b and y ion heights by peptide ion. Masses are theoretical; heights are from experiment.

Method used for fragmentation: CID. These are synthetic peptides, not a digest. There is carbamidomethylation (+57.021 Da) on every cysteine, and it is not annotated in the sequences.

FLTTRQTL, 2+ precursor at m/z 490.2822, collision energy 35
848.462/68 [b7]
832.489/24 [y7]
747.415/104 [b6]
719.405/999 [y6]
619.356/94 [b5]
618.357/149 [y5]
517.309/58 [y4]
463.255/36 [b4]
424.735/320 [b7++]
416.748/107 [y7++]
362.207/88 [b3]
361.208/27 [y3]
360.206/48 [y6++]
310.182/2 [b5++]
261.160/372 [b2]
259.158/2 [y4++]
233.150/515 [y2]

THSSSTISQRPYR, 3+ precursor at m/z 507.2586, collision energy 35
1107.591/2 [y9]
1085.533/1 [b10]
1020.559/1 [y8]
929.432/1 [b9]
806.427/1 [y6]
801.374/1 [b8]
719.395/1 [y5]
714.342/2 [b7]
709.860/5 [y12++]
673.328/4 [b12++]
641.331/999 [y11++]
601.258/3 [b6]
597.815/139 [y10++]
591.797/1 [b11++]
554.299/23 [y9++]
543.270/2 [b10++]
510.783/1 [y8++]
465.220/2 [b9++]
460.259/3 [y7++]
435.235/7 [y3]
413.178/2 [b4]
403.717/3 [y6++]
401.190/1 [b8++]
360.201/2 [y5++]
357.674/1 [b7++]
338.182/1 [y2]
326.146/16 [b3]
296.172/1 [y4++]
250.609/1 [b5++]
239.114/125 [b2]
218.121/1 [y3++]
207.093/1 [b4++]
175.119/4 [y1]

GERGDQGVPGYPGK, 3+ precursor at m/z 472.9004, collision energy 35
1017.500/1 [y10]
953.444/1 [b10]
799.369/221 [b8]
774.414/4 [y8]
717.393/4 [y7]
700.301/32 [b7]
680.336/4 [y13++]
635.794/14 [b13++]
618.325/999 [y6]
558.757/19 [b11++]
521.272/18 [y5]
515.221/17 [b5]
509.254/4 [y10++]
477.225/1 [b10++]
464.250/12 [y4]
448.715/27 [b9++]
400.194/755 [b4]
400.188/755 [b8++]
350.654/13 [b7++]
343.172/7 [b3]
322.143/5 [b6++]
309.666/667 [y6++]
301.187/23 [y3]
261.140/1 [y5++]
232.629/1 [y4++]
204.134/2 [y2]
200.601/1 [b4++]
187.071/17 [b2]
172.090/1 [b3++]
147.113/5 [y1]

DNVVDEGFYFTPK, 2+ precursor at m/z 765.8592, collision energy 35
1384.606/3 [b12]
1301.641/72 [y11]
1287.553/311 [b11]
1202.573/739 [y10]
1186.505/479 [b10]
1103.504/999 [y9]
1039.437/134 [b9]
988.477/273 [y8]
876.373/175 [b8]
859.435/651 [y7]
802.413/168 [y6]
729.305/79 [b7]
708.346/12 [y12++]
672.284/165 [b6]
655.345/478 [y5]
651.324/76 [y11++]
601.790/14 [y10++]
552.256/1 [y9++]
543.241/67 [b5]
492.282/157 [y4]
430.221/3 [y7++]
428.214/236 [b4]
345.213/492 [y3]
329.146/394 [b3]
244.166/150 [y2]
230.077/186 [b2]

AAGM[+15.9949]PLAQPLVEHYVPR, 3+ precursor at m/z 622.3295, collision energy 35
1308.706/4 [y11]
1237.669/11 [y10]
1194.619/7 [b12]
1109.610/127 [y9]
1065.576/5 [b11]
1012.557/9 [y8]
966.508/15 [b10]
899.473/31 [y7]
897.472/11 [y16++]
861.953/416 [y15++]
853.424/11 [b9]
845.935/5 [b16++]
833.443/84 [y14++]
800.405/73 [y6]
797.408/16 [b15++]
756.371/54 [b8]
747.874/4 [b14++]
711.399/211 [y12++]
671.362/51 [y5]
666.342/9 [b13++]
654.857/766 [y11++]
628.312/8 [b7]
557.275/107 [b6]
555.309/206 [y9++]
534.303/68 [y4]
506.782/1 [y8++]
450.240/24 [y7++]
444.191/16 [b5]
400.706/17 [y6++]
371.240/37 [y3]
347.138/999 [b4]
336.185/21 [y5++]
272.172/62 [y2]
200.103/177 [b3]
186.124/3 [y3++]
175.119/1 [y1]

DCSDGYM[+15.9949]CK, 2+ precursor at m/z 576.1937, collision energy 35
1005.275/28 [b8]
876.323/999 [y7]
845.244/35 [b7]
789.291/215 [y6]
698.209/101 [b6]
674.264/255 [y5]
617.242/70 [y4]
535.145/185 [b5]
518.680/218 [y8++]
478.124/137 [b4]
454.179/270 [y3]
438.665/20 [y7++]
363.097/61 [b3]
337.635/29 [y5++]
307.143/80 [y2]
276.065/325 [b2]

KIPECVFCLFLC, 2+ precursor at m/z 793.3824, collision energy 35
1407.716/753 [b11]
1344.578/615 [y10]
1294.632/816 [b10]
1247.526/19 [y9]
1147.564/625 [b9]
1118.483/63 [y8]
1034.480/202 [b8]
958.453/81 [y7]
874.449/269 [b7]
859.384/269 [y6]
727.381/999 [b6]
712.316/485 [y5]
704.362/981 [b11++]
647.820/628 [b10++]
628.312/189 [b5]
574.286/58 [b9++]
552.285/107 [y4]
468.282/104 [b4]
439.201/226 [y3]
364.194/6 [b6++]
339.239/22 [b3]
292.133/360 [y2]
242.186/75 [b2]

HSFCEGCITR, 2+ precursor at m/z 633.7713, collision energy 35
1129.476/631 [y9]
1092.424/40 [b9]
1042.444/999 [y8]
991.376/62 [b8]
895.376/473 [y7]
878.292/52 [b7]
735.345/157 [y6]
718.261/23 [b6]
661.240/127 [b5]
606.303/362 [y5]
565.242/21 [y9++]
549.281/59 [y4]
546.716/13 [b9++]
532.197/64 [b4]
496.192/14 [b8++]
448.192/30 [y7++]
439.650/12 [b7++]
389.251/42 [y3]
372.167/74 [b3]
359.634/16 [b6++]
331.124/3 [b5++]
276.167/59 [y2]
225.098/336 [b2]

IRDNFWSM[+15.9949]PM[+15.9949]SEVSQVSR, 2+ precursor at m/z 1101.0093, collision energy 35
1939.868/83 [b16]
1931.826/223 [y16]
1840.799/46 [b15]
1816.799/960 [y15]
1712.741/146 [b14]
1702.756/60 [y14]
1625.709/167 [b13]
1555.688/192 [y13]
1526.640/361 [b12]
1397.598/77 [b11]
1369.609/250 [y12]
1310.566/59 [b10]
1282.577/99 [y11]
1163.530/22 [b9]
1135.541/658 [y10]
1066.477/800 [b8]
1044.467/157 [y17++]
1038.488/807 [y9]
1013.953/211 [b17++]
970.438/198 [b16++]
966.417/14 [y16++]
919.442/452 [b7]
891.453/371 [y8]
856.874/81 [b14++]
832.410/287 [b6]
813.358/48 [b13++]
804.421/460 [y7]
778.348/24 [y13++]
699.302/35 [b11++]
675.378/999 [y6]
655.786/34 [b10++]
646.331/136 [b5]
641.792/57 [y11++]
576.310/222 [y5]
568.274/28 [y10++]
499.262/100 [b4]
489.278/75 [y4]
385.219/880 [b3]
361.219/42 [y3]

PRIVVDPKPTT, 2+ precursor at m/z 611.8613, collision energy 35
1125.663/1 [y10]
1103.657/1 [b10]
1002.609/1 [b9]
969.562/3 [y9]
905.557/128 [b8]
856.477/1 [y8]
777.462/8 [b7]
757.409/1 [y7]
680.409/999 [b6]
658.341/6 [y6]
565.382/23 [b5]
563.335/2 [y10++]
552.332/20 [b10++]
543.314/762 [y5]
501.808/13 [b9++]
485.284/1 [y9++]
466.314/5 [b4]
453.282/5 [b8++]
446.261/5 [y4]
389.235/1 [b7++]
379.208/1 [y7++]
367.245/3 [b3]
329.674/1 [y6++]
318.166/149 [y3]
283.195/2 [b5++]
272.160/1 [y5++]
254.161/5 [b2]
221.113/4 [y2]

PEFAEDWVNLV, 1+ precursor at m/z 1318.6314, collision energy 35
1221.579/1 [y10]
1201.552/999 [b10]
1092.536/19 [y9]
1088.468/211 [b9]
974.425/383 [b8]
945.468/8 [y8]
875.357/185 [b7]
874.430/6 [y7]
745.388/3 [y6]
689.278/282 [b6]
630.361/14 [y5]
574.251/117 [b5]
445.208/24 [b4]
444.282/1 [y4]
374.171/7 [b3]

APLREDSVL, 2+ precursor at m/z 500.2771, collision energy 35
928.510/4 [y8]
868.452/867 [b8]
831.457/59 [y7]
769.384/233 [b7]
718.373/40 [y6]
682.352/98 [b6]
567.325/41 [b5]
562.272/14 [y5]
464.759/203 [y8++]
438.282/68 [b4]
434.730/999 [b8++]
433.229/8 [y4]
385.196/84 [b7++]
359.690/2 [y6++]
341.680/20 [b6++]
318.202/14 [y3]
284.166/24 [b5++]
282.181/12 [b3]
231.170/57 [y2]
169.097/13 [b2]